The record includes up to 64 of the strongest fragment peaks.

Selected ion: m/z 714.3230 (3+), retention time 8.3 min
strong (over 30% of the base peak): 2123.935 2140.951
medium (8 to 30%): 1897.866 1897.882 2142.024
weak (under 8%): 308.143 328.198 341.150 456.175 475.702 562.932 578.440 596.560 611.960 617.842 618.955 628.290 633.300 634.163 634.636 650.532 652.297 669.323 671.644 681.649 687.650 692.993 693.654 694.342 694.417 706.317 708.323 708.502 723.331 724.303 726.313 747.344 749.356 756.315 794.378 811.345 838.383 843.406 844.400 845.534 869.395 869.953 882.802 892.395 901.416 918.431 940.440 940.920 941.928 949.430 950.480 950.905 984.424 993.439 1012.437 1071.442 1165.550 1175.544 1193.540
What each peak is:
724.303 y5
811.345 y6 +S
843.406 y13++
1897.866 y15 +PD
949.430 y15++
341.150 b3 +ENP
456.175 b4 +D
950.480 b8
1193.540 b10 +NE
747.344 y6-CH4SO
892.395 y14-NH3++
940.440 y15-H2O++
940.920 y15-NH3++
1175.544 b10-H2O
692.993 precursor-CH4SO+++
708.323 precursor-H2O+++
2140.951 precursor
Peptide candidates:
1) ENPDQRPLNEHSM(+15.99)EC(+57.02)LR | good
Mods: oxidation on M13 and carbamidomethylation on C15; Calculated mass: 2139.9426 Da; Backbone bonds with an ion: 7 of 16; Precursor neutral mass: 2139.947 Da; Residues whose order the peaks leave open: E1-N2, Q5-L8, N9-E10, M13-R17

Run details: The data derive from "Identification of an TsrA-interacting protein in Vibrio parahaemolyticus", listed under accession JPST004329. The study asks how the small protein TsrA represses the type III secretion system 2 regulator VtrB in Vibrio parahaemolyticus. His-tagged TsrA on Ni-NTA beads was incubated with bacterial lysate, and a co-purifying band of about 17 kDa was cut from an SDS-PAGE gel and identified by LC-MS/MS. Sample conditions: organism: Vibrio parahaemolyticus; strain: RIMD2210633. Digestion was done with trypsin.